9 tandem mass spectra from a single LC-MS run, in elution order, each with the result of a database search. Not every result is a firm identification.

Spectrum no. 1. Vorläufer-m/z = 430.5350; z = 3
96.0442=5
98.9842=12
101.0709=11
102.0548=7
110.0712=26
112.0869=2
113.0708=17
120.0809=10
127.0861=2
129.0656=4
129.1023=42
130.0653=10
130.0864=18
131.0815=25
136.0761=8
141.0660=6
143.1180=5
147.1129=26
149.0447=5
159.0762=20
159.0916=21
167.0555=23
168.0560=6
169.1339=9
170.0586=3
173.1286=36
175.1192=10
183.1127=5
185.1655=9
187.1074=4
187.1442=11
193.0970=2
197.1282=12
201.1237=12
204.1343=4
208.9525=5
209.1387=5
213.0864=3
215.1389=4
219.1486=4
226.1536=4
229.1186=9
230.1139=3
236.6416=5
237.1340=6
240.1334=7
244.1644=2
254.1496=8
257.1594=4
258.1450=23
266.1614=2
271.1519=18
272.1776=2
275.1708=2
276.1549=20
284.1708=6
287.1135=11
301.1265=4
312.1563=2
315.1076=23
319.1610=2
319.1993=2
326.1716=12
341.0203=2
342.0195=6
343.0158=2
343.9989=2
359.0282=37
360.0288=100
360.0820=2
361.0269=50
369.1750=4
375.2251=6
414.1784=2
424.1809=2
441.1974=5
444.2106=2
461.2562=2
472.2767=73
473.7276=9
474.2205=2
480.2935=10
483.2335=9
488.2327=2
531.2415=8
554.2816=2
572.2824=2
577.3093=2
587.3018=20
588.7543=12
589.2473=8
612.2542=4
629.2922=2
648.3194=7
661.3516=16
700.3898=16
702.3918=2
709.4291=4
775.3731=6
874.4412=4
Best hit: no confident match

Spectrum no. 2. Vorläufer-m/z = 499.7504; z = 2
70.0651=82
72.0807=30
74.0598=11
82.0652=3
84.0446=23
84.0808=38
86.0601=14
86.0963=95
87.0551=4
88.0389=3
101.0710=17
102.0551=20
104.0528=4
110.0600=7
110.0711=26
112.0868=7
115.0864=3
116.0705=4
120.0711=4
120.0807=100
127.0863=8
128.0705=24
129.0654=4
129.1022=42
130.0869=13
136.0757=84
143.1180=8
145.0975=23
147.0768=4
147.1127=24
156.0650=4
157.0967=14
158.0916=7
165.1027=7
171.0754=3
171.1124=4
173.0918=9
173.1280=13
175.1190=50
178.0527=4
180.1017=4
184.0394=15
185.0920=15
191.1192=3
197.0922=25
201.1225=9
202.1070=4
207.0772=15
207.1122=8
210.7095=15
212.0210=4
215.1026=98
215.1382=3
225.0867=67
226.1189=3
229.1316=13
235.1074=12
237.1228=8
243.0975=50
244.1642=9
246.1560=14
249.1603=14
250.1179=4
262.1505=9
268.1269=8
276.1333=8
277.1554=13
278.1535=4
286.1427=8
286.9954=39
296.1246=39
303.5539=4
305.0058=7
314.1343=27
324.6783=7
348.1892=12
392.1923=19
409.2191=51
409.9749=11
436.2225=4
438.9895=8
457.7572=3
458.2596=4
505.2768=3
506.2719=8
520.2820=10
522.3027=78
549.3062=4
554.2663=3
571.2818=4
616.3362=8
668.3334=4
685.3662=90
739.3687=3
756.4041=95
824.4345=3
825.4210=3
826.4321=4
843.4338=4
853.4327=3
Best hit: (+26.02)-ESAYLYAR 90%
PTMs: an acetaldehyde adduct on the N-terminus
Calculated monoisotopic mass: 997.4869 Da
Backbone bonds with an ion: 7 of 7
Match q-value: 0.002
Residues whose order the peaks leave open: none
Peak labels: 84.0446 imm(E-H2O) | 86.0963 imm(L/I) | 102.0551 imm(E) | 112.0868 imm(R-NH3) | 128.0705 a1 | 136.0757 imm(Y) | 156.0650 b1 | 158.0916 y1-NH3 | 175.1190 y1 | 207.1122 internal AY-CO | 215.1026 a2 | 225.0867 b2-H2O | 229.1316 y2-NH3 | 235.1074 internal AY | 243.0975 b2 | 246.1560 y2 | 249.1603 internal YL-CO | 277.1554 internal YL | 286.1427 a3 | 296.1246 b3-H2O | 314.1343 b3 | 348.1892 internal AYL | 392.1923 y3-NH3 | 409.2191 y3 | 505.2768 y4-NH3 | 522.3027 y4 | 668.3334 y5-NH3 | 685.3662 y5 | 756.4041 y6 | 825.4210 y7-H2O | 843.4338 y7

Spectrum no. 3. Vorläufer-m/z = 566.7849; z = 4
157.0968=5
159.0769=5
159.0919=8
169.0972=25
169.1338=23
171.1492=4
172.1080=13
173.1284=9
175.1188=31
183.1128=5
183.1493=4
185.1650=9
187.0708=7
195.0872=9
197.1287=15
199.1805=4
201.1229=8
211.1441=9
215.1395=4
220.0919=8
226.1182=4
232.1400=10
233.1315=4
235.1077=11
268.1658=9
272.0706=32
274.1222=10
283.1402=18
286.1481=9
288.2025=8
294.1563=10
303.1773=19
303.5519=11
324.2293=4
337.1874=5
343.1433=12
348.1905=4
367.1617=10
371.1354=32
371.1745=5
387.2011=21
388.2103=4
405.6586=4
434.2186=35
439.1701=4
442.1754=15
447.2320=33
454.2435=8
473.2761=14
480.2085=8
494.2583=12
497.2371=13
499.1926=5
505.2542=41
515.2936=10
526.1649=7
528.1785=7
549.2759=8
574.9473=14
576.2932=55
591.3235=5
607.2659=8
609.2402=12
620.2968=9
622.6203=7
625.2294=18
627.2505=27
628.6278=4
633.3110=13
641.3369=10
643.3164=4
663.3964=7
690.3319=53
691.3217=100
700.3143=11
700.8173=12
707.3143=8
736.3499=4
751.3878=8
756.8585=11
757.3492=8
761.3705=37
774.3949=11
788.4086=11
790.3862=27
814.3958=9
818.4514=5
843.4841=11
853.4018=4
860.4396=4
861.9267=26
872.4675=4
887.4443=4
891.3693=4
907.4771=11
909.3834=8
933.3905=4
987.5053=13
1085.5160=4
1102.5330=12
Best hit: APVLC(+57.02)PLIC(+57.02)HN(+0.98)GGVC(+57.02)VKPDR as its M+1 isotope 60%; else other 40%
Peak labels: 169.0972 b2 | 175.1188 y1 | 268.1658 b3 | 324.2293 internal PLI | 371.1745 internal LC(+57.02)P | 387.2011 y3 | 494.2583 y9^2 | 515.2936 y4 | 574.9473 y15^3 | 620.2968 y11^2 | 700.3143 y12^2 | 700.8173 y12^2 iso1 | 736.3499 internal PLIC(+57.02)HN(+0.98) | 756.8585 y13^2 | 774.3949 y6 | 861.9267 y15^2 | 987.5053 y9 | 1085.5160 y10-NH3 | 1102.5330 y10

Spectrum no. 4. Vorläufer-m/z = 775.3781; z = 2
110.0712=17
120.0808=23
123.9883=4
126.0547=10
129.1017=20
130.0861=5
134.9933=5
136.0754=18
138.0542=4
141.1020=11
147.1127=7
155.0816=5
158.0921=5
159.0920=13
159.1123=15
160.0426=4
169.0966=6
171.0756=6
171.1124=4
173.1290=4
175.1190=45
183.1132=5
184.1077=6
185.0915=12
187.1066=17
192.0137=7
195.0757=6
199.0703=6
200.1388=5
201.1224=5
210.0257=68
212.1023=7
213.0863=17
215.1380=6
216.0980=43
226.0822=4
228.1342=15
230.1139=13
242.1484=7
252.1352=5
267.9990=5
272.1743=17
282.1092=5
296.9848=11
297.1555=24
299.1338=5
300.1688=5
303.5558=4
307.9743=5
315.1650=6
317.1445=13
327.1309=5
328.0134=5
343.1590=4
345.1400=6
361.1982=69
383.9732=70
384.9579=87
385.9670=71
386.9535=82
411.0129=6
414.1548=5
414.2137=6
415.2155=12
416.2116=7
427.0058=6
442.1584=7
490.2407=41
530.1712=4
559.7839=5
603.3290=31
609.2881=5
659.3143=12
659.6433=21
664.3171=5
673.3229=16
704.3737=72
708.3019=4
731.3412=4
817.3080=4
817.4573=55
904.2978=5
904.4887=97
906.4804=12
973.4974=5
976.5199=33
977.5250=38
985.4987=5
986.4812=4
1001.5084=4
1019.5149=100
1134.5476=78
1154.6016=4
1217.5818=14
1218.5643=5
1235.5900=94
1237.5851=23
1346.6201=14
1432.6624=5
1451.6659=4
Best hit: VSQTDN(+0.98)SITLEWR 99%
PTMs: deamidation on N6
Molecular formula: C66H104N18O25
Calculated monoisotopic mass: 1548.7420 Da
Backbone bonds with an ion: 11 of 12
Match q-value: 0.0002
Residues whose order the peaks leave open: V1-S2
Peak labels: 158.0921 y1-NH3 | 159.0920 imm(W) | 159.1123 a2 | 169.0966 b2-H2O | 173.1290 internal SI-CO | 175.1190 y1 | 183.1132 internal SI-H2O | 187.1066 b2 | 201.1224 internal SI | 212.1023 internal QT-H2O | 215.1380 internal IT | 216.0980 internal SQ | 230.1139 internal QT | 297.1555 b3-H2O | 299.1338 internal SQT-H2O | 315.1650 b3 | 317.1445 internal SQT | 327.1309 internal QTD-H2O | 345.1400 internal QTD | 361.1982 y2 | 416.2116 b4 | 490.2407 y3 | 603.3290 y4 | 609.2881 y10-H2O^2 | 673.3229 y11-H2O^2 | 704.3737 y5 | 817.4573 y6 | 904.4887 y7 | 1001.5084 y8-H2O | 1019.5149 y8 | 1134.5476 y9 | 1217.5818 y10-H2O | 1218.5643 y10-NH3 | 1235.5900 y10 | 1346.6201 y11-NH3 | 1432.6624 y12-H2O

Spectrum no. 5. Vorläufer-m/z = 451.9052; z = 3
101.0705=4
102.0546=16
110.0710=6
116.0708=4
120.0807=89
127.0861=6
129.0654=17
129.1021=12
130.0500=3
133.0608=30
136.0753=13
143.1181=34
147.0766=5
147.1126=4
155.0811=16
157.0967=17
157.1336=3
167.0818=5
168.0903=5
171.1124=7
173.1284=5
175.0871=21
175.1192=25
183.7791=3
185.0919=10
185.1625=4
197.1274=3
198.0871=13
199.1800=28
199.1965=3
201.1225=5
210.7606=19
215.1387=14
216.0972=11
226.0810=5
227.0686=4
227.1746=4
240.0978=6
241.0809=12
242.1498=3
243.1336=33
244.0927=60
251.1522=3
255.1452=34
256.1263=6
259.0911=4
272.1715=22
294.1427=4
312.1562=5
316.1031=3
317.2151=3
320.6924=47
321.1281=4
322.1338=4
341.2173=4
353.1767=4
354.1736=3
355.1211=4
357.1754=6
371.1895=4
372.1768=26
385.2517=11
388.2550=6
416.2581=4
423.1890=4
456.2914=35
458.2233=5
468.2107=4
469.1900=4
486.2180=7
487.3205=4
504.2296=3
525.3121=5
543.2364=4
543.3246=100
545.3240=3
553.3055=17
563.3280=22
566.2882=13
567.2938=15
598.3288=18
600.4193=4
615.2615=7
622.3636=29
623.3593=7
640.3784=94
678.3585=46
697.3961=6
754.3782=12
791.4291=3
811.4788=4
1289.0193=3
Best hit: N(+0.98)QLEEVPSALPR 80%; else NQ(+0.98)LEEVPSALPR 20%
Peak labels, assuming the first: 101.0705 imm(Q) | 102.0546 imm(E) | 157.0967 internal PS-CO | 167.0818 internal PS-H2O | 175.1192 y1 | 185.0919 internal PS | 197.1274 internal VP | 215.1387 internal LE-CO | 216.0972 a2 | 226.0810 b2-H2O | 227.0686 b2-NH3 | 241.0809 internal EE-H2O | 242.1498 internal QL | 243.1336 internal LE | 244.0927 b2 | 255.1452 y2-NH3 | 259.0911 internal EE | 272.1715 y2 | 320.6924 y6^2 | 357.1754 b3 | 371.1895 internal QLE | 372.1768 internal LEE | 385.2517 y3 | 456.2914 y4 | 458.2233 a4 | 468.2107 b4-H2O | 469.1900 b4-NH3 | 486.2180 b4 | 525.3121 y5-H2O | 543.3246 y5 | 615.2615 b5 | 622.3636 y6-H2O | 640.3784 y6

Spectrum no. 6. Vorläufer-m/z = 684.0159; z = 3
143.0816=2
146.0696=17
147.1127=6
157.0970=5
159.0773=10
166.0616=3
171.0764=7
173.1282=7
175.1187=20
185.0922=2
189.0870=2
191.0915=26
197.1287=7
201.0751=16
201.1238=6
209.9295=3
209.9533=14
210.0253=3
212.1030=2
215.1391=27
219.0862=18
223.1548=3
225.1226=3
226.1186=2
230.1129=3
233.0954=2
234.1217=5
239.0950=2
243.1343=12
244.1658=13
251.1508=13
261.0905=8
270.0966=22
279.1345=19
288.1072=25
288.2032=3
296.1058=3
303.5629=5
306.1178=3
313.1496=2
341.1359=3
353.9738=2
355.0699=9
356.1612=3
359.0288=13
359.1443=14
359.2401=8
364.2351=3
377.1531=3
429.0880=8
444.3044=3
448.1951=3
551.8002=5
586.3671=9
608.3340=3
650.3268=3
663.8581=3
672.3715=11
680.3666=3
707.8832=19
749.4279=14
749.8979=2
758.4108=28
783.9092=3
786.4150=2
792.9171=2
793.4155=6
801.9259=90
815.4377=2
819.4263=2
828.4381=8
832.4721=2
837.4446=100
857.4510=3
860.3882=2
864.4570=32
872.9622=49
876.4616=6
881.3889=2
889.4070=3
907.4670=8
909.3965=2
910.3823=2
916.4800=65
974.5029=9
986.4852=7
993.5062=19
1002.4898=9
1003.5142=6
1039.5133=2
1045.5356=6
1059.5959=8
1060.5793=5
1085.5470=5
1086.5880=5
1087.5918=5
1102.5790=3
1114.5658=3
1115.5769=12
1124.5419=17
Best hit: N(+0.98)TSAASTAQLVEATEELRR as its M+2 isotope 80%; else NTSAASTAQLVEATEELRR as its M+3 isotope 10%
Peak labels, assuming the first: 143.0816 internal AA | 159.0773 internal SA | 175.1187 y1 | 189.0870 a2 | 212.1030 internal SAA-H2O | 215.1391 internal EL-CO | 225.1226 internal EL-H2O | 230.1129 internal SAA | 243.1343 internal EL | 444.3044 y3 | 551.8002 y9^2 | 608.3340 y10^2 | 663.8581 y11-NH3^2 | 672.3715 y11^2 | 707.8832 y12^2 | 749.8979 y13-NH3^2 | 758.4108 y13^2 | 786.4150 y6-NH3 | 792.9171 y14-H2O^2 | 793.4155 y14-NH3^2 | 801.9259 y14^2 | 828.4381 y15-H2O^2 | 837.4446 y15^2 | 857.4510 y7-NH3 | 864.4570 y16-NH3^2 | 872.9622 y16^2 | 907.4670 y17-H2O^2 | 916.4800 y17^2 | 986.4852 y8-NH3 | 1003.5142 y8 | 1085.5470 y9-NH3 | 1102.5790 y9

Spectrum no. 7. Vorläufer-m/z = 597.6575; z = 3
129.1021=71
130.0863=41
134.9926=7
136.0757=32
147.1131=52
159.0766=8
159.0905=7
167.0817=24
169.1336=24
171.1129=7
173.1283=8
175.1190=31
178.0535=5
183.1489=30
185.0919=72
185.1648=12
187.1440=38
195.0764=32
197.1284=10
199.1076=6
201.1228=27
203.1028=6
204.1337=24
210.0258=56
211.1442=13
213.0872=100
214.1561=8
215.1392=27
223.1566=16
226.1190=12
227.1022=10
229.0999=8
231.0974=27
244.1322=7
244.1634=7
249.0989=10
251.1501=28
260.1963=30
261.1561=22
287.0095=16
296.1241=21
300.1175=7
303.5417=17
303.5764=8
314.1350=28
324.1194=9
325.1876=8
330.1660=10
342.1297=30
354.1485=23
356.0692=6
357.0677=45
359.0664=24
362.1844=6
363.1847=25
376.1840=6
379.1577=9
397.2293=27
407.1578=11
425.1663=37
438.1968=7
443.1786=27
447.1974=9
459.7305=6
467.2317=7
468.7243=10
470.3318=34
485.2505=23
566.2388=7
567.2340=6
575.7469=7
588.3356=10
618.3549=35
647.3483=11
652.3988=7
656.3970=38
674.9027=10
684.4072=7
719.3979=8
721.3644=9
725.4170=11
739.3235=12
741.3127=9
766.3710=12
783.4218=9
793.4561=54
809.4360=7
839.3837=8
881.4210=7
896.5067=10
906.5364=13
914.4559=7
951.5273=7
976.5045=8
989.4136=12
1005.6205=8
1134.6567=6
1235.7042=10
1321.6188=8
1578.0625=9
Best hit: (+26.02)-EGETITEVIHGEPIIK 85%; else other 15%
PTMs: an acetaldehyde adduct on the N-terminus
Calculated monoisotopic mass: 1789.9462 Da
Backbone bonds with an ion: 13 of 15
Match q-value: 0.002
Residues whose order the peaks leave open: E1-G2, G11-E12
Peak labels: 129.1021 y1-H2O | 130.0863 y1-NH3 | 147.1131 y1 | 183.1489 internal PI-CO | 185.0919 a2 | 187.1440 y3^2 | 195.0764 b2-H2O | 197.1284 internal TI-H2O | 199.1076 internal EP-CO | 203.1028 internal ET-CO | 211.1442 internal PI | 213.0872 b2 | 215.1392 internal TI | 223.1566 internal IH-CO | 227.1022 internal EP | 231.0974 internal ET | 251.1501 internal IH | 260.1963 y2 | 314.1350 a3 | 324.1194 b3-H2O | 330.1660 internal TEV | 342.1297 b3 | 397.2293 y7^2 | 425.1663 b4-H2O | 443.1786 b4 | 470.3318 y4 | 618.3549 y11^2 | 656.3970 y6 | 674.9027 y12^2 | 725.4170 y13^2 | 766.3710 b14^2 | 793.4561 y7 | 809.4360 y15-H2O^2 | 906.5364 y8 | 1005.6205 y9 | 1134.6567 y10 | 1235.7042 y11 | 1321.6188 b12

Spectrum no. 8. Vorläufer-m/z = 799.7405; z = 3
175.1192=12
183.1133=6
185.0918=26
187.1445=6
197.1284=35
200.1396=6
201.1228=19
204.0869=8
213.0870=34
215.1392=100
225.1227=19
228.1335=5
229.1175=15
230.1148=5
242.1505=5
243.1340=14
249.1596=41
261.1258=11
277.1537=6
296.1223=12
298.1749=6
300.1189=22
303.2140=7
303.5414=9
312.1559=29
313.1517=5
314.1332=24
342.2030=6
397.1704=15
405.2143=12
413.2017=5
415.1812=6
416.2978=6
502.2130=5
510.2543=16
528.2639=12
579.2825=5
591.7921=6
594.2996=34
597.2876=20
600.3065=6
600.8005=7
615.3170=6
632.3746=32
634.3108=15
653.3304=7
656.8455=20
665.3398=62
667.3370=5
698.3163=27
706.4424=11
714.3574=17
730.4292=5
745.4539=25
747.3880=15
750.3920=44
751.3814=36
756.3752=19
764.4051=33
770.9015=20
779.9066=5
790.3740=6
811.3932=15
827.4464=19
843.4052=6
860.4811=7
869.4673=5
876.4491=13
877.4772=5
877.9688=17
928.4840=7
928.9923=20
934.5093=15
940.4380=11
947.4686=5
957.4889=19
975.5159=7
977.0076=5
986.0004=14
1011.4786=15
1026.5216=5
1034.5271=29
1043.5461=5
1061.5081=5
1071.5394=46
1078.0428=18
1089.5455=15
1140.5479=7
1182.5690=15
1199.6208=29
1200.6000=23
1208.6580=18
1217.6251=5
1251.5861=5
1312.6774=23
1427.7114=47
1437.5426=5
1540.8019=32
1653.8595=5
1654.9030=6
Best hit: EISPDTTLLDLQNN(-17.03)DISELRK 60%; else EISPDTTLLDLQN(-17.03)NDISELRK 10%; else other 30%
Peak labels, assuming the first: 183.1133 internal IS-H2O | 185.0918 internal SP | 200.1396 y3-NH3^2 | 201.1228 internal IS | 213.0870 internal PD | 215.1392 a2 | 225.1227 b2-H2O | 229.1175 internal LD | 242.1505 internal LQ | 243.1340 b2 | 296.1223 internal PDT-H2O | 298.1749 internal ISP | 300.1189 internal SPD | 303.2140 y2 | 312.1559 b3-H2O | 314.1332 internal PDT | 342.2030 internal LLD | 413.2017 internal ISPD | 415.1812 internal PDTT | 416.2978 y3 | 528.2639 internal PDTTL | 591.7921 y10-NH3^2 | 600.3065 y10^2 | 632.3746 y5 | 656.8455 y11^2 | 714.3574 y12^2 | 745.4539 y6 | 770.9015 y13^2 | 827.4464 y14^2 | 860.4811 y7 | 869.4673 y15-NH3^2 | 877.9688 y15^2 | 928.4840 y16^2 | 957.4889 y8 | 977.0076 y17-H2O^2 | 986.0004 y17^2 | 1034.5271 y18^2 | 1071.5394 y9 | 1078.0428 y19^2 | 1182.5690 y10-NH3 | 1199.6208 y10 | 1312.6774 y11 | 1427.7114 y12 | 1540.8019 y13 | 1653.8595 y14

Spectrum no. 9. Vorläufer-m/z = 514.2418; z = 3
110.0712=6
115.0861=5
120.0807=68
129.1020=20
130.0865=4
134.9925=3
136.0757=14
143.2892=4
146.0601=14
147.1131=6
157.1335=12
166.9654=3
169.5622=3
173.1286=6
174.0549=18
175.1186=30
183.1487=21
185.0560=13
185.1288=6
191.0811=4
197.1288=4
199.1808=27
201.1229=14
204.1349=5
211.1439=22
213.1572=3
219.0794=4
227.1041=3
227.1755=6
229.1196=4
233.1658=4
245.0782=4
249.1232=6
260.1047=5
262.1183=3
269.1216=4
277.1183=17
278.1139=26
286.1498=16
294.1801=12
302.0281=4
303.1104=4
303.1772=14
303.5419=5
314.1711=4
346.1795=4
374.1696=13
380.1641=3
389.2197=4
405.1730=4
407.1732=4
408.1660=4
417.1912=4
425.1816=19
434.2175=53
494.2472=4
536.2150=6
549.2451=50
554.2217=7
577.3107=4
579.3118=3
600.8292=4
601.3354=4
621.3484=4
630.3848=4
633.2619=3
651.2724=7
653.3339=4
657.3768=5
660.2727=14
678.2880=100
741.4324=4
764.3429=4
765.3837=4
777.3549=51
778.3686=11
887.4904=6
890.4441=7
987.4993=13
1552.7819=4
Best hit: SW(+3.99)FEPLVEDMQR 90%
PTMs: oxidation to kynurenine on W2
Molecular formula: C68H101N17O22S
Calculated monoisotopic mass: 1539.7028 Da
Backbone bonds with an ion: 10 of 11
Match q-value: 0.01
Residues whose order the peaks leave open: S1-W2
Peak labels: 120.0807 imm(F) | 175.1186 y1 | 183.1487 internal PL-CO | 201.1229 internal VE-CO | 211.1439 internal PL | 227.1041 internal EP | 229.1196 internal VE | 245.0782 internal ED | 249.1232 internal FE-CO | 260.1047 b2-H2O | 277.1183 internal FE | 278.1139 b2 | 286.1498 y2-NH3 | 303.1772 y2 | 374.1696 internal FEP | 407.1732 b3-H2O | 417.1912 y3-NH3 | 425.1816 b3 | 434.2175 y3 | 494.2472 y8^2 | 536.2150 b4-H2O | 549.2451 y4 | 554.2217 b4 | 633.2619 b5-H2O | 651.2724 b5 | 660.2727 y5-H2O | 678.2880 y5 | 777.3549 y6 | 890.4441 y7 | 987.4993 y8

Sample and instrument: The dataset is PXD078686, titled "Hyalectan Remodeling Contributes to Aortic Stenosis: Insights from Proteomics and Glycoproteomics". organism=Homo sapiens. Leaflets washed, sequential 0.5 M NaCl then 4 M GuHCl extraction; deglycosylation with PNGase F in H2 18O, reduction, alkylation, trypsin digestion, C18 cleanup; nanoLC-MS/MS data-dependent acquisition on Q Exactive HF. The peptides come from proteins digested with trypsin. Setup: Q Exactive HF, HCD.